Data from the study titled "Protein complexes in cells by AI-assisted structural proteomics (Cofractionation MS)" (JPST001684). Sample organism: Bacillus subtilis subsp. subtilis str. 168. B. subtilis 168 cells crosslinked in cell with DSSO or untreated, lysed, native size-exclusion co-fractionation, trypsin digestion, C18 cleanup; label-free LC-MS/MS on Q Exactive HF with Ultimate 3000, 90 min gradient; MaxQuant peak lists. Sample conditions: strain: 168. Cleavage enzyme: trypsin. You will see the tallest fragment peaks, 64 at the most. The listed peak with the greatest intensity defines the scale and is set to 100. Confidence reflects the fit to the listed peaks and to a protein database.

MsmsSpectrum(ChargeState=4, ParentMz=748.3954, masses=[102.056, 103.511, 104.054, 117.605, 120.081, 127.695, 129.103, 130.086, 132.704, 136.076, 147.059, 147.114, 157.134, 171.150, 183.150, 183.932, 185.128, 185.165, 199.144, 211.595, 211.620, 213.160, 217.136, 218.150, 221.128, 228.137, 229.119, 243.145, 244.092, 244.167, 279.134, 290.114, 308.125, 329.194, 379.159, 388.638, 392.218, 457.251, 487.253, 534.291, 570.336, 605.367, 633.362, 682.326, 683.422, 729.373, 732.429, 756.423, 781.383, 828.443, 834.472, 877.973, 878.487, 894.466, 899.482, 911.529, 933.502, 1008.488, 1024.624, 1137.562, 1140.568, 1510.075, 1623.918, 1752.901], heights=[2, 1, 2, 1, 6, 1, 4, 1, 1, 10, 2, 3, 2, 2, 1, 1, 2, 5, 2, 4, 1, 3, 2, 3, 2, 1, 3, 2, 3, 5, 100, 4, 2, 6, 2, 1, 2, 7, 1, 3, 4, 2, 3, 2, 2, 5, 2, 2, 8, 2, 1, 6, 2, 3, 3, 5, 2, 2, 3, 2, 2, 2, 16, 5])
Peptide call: ATGSHDLVLNEVMLDENKLVELLQGPR
Confidence: very likely, 90%
Mods: none
Chemical formula: C129H216N36O43S
Calculated mass: 2989.5543 Da
Backbone bonds with an ion: 12 of 26
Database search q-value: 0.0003
Protein match: Putative acyl-CoA dehydrogenase YdbM (ydbM, P96608)
Protein's organism: Bacillus subtilis
Measured neutral mass: 2989.552 Da
Residues the ladder does not order: A1-L7, N10-E11, L14-K18, V20-E21, G25-R27
What each peak is:
102.056 → immonium E
104.054 → immonium M
329.194 → y3
457.251 → y4
570.336 → y5
682.326 → b7
683.422 → y6
781.383 → b8
877.973 → y15++
894.466 → b9
911.529 → y8
1024.624 → y9
1137.562 → b11
1623.918 → y14